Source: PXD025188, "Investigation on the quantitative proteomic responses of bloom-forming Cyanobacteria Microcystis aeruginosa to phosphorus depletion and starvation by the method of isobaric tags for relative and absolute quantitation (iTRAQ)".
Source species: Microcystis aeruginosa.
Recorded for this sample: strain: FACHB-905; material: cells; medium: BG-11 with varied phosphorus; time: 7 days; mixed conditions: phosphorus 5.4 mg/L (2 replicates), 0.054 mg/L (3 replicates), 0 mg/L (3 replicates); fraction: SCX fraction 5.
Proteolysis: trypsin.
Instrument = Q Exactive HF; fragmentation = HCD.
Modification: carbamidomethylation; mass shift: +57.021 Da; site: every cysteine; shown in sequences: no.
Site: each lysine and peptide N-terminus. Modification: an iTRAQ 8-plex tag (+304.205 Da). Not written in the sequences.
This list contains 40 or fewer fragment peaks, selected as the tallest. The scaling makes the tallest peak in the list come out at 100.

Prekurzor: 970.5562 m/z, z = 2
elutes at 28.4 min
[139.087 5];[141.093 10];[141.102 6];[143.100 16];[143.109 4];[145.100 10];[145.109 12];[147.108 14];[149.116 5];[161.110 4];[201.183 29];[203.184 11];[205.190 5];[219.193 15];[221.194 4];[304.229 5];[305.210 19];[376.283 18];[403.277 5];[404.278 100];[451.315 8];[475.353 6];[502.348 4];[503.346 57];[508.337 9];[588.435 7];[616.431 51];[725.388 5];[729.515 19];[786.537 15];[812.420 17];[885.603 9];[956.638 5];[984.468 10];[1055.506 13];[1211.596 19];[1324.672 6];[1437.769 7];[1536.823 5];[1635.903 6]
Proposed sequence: VVLIGVAGDSGCGK (confident, 99%)
Modifications: only the fixed ones | Monoisotopic mass: 1939.1022 Da | Error: -2.2 ppm | Explained intensity: 71% | Bond coverage: 11 of 13 | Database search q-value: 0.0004 | Protein's organism: Microcystis aeruginosa | Measured neutral mass: 1939.098 Da | Order not shown by the fragments: G8-D9, G11-C12
Fragment annotation: tag ion = 305.210; a1 = 376.283; b1 = 404.278; y1 = 451.315; a2 = 475.353; b2 = 503.346; y2 = 508.337; a3 = 588.435; b3 = 616.431; y4 = 725.388; b4 = 729.515; b5 = 786.537; y5 = 812.420; b6 = 885.603; b7 = 956.638; y7 = 984.468; y8 = 1055.506; y10 = 1211.596; y11 = 1324.672; y12 = 1437.769; y13 = 1536.823